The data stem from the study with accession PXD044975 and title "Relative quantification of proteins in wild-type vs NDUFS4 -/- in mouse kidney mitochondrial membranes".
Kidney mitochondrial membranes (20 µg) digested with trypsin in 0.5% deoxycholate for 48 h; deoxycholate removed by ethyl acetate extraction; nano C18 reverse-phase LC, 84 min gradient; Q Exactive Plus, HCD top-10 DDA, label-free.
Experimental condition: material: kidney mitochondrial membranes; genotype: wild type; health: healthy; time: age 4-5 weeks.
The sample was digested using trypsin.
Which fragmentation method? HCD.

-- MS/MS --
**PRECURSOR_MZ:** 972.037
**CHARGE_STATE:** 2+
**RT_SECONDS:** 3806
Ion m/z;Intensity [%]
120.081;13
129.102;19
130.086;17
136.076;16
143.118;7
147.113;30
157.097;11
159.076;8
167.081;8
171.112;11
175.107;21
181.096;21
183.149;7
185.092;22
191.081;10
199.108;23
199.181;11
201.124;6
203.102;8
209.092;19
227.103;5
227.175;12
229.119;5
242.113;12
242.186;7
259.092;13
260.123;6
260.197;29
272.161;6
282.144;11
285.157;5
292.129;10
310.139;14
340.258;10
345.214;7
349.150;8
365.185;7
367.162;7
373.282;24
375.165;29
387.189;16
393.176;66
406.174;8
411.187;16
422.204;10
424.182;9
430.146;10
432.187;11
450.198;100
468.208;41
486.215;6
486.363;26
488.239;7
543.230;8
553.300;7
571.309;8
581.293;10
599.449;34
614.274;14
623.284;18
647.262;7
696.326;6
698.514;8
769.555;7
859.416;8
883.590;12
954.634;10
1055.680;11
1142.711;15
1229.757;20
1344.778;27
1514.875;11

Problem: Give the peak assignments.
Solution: [(147.113, "y1"), (260.197, "y2"), (373.282, "y3"), (486.363, "y4"), (599.449, "y5"), (698.514, "y6"), (769.555, "y7"), (883.590, "y8"), (954.634, "y9"), (1055.680, "y10"), (1142.711, "y11"), (1229.757, "y12"), (1344.778, "y13"), (1514.875, "y15"), (227.103, "b2"), (486.215, "b5"), (129.102, "y1-H2O"), (130.086, "y1-NH3"), (242.186, "y2-H2O"), (209.092, "b2-H2O"), (310.139, "b3-H2O"), (411.187, "b4-H2O"), (468.208, "b5-H2O"), (581.293, "b6-H2O"), (696.326, "b7-H2O"), (199.108, "a2"), (242.113, "internal TTG-H2O"), (260.123, "internal TTG"), (272.161, "internal TGL"), (285.157, "internal NAV"), (340.258, "internal LLL"), (387.189, "internal TGLD")]

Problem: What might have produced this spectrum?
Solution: EPTTGLDSSTANAVLLLLK
Match probability: 99%
Close rivals: none in contention

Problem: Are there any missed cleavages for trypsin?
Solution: Zero missed sites.

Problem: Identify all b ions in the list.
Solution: b2 and b5.

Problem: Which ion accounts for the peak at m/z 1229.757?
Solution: Ion: y12. m/z: 1229.757. Corresponds to the last 12 residues (SSTANAVLLLLK), charge 1+.

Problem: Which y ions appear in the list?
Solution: y1, y2, y3, y4, y5, y6, y7, y8, y9, y10, y11, y12, y13 and y15.